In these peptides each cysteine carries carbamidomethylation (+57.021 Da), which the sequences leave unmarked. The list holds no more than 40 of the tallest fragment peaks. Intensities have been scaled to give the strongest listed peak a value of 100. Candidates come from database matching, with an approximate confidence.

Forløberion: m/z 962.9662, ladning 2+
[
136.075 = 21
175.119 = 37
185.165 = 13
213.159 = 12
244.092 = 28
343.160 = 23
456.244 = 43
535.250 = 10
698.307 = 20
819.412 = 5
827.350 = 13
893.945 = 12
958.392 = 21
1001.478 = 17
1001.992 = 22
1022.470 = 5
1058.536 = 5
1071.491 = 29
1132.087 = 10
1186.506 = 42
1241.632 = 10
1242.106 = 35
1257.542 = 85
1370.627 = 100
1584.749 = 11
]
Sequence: LVQDVLADLMEYGTSDR
Certainty: 99%
Modifications: none; Molecular formula: C82H133N21O30S; Monoisotopic mass: 1923.9248 Da; Precursor error: -3.6 ppm; Backbone bonds with an ion: 11 of 16; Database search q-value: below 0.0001; Species: Pseudomonas putida; Observed mass: 1923.918 Da; Residues whose order the peaks leave open: L1-V2, Q3-D4, G13-D16
Explained peaks:
1370.63	y12
1257.54	y11
456.24	b4
1186.51	y10
175.12	y1
1071.49	y9
244.09	int QD
343.16	int VQD
136.08	imm. Y
958.39	y8
698.31	y6
185.17	a2
827.35	y7
213.16	b2
535.25	y5

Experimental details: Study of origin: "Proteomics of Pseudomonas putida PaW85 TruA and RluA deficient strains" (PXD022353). Sampled organism(s): Pseudomonas putida KT2440. Conditions of this sample: strain: PaW85 (KT2440 isogenic); material: whole cells; genotype: rluA deletion; medium: M9 glucose + casamino acids; time: mid-log phase. Digest: trypsin. Tandem mass spectra were obtained on LTQ Orbitrap XL.